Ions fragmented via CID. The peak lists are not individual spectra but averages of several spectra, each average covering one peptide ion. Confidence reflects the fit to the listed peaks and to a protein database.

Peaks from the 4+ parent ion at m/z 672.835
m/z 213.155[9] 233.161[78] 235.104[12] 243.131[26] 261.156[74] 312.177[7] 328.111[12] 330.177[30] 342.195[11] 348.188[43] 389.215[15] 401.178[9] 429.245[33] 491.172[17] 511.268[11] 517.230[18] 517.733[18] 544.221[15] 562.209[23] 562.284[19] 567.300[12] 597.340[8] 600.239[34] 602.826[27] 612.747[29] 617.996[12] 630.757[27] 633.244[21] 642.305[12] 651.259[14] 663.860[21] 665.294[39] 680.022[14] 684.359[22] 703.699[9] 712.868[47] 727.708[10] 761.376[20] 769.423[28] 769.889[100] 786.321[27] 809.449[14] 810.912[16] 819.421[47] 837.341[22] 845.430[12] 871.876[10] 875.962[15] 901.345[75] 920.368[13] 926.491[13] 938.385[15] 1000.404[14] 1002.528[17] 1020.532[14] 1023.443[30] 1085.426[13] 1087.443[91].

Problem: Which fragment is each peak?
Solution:
* 312.18 = y2
* 597.34 = y5
* 769.42 = y7
* 1020.53 = y9
* 567.30 = y10^2+
* 602.83 = y11^2+
* 684.36 = y12^2+
* 712.87 = y13^2+
* 769.89 = y14^2+
* 819.42 = y15^2+
* 875.96 = y16^2+
* 926.49 = y17^2+
* 618.00 = y17^3+
* 680.02 = y18^3+
* 703.70 = y19^3+
* 651.26 = b6
* 837.34 = b7
* 938.39 = b8
* 1002.53 = y9-H2O
* 761.38 = y14-NH3^2+
* 810.91 = y15-NH3^2+
* 328.11 = b3-H2O
* 491.17 = b4-H2O
* 562.21 = b5-H2O
* 633.24 = b6-H2O
* 920.37 = b8-H2O
* 348.19 = YAL internal

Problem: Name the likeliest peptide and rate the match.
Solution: ESEYAAWTLVNGYALNHATIATHR
Est. probability: 99%

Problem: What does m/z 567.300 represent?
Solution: The peak at m/z 567.300 is assigned to y10^2+, which represents the last 10 residues (LNHATIATHR), charge 2+.

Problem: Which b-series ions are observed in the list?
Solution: b6, b7 and b8.

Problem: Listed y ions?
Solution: y2, y5, y7, y9, y10, y11, y12, y13, y14, y15, y16, y17, y18 and y19.